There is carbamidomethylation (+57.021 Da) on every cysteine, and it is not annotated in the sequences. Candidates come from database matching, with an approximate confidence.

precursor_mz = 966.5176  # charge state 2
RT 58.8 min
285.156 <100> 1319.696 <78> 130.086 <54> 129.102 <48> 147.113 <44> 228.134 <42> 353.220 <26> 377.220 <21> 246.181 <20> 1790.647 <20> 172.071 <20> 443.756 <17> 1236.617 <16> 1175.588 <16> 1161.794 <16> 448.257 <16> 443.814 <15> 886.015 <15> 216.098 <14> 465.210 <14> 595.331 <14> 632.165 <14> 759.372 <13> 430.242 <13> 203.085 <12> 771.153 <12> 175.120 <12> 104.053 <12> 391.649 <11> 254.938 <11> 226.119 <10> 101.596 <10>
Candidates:
#1 INGLNTPFGKDDVIAMVK - fairly high, 90%
Mass error: +1.0 ppm | Share of listed intensity explained: 67% | Bond coverage: 7 of 17 | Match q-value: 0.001
Fragment annotation: 104.05 is imm. M | 129.10 is y1-H2O | 130.09 is y1-NH3 | 147.11 is y1 | 172.07 is int(NG) | 203.09 is int(AM) | 216.10 is int(NT) | 228.13 is b2 | 246.18 is y2 | 285.16 is b3 | 377.22 is y3 | 430.24 is int(PFGK) | 448.26 is y4 | 759.37 is y14-NH3²⁺ | 1319.70 is y12

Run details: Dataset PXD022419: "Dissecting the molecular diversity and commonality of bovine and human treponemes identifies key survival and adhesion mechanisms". The enzyme used for digestion was trypsin. The experiment used Q Exactive as its mass spectrometer.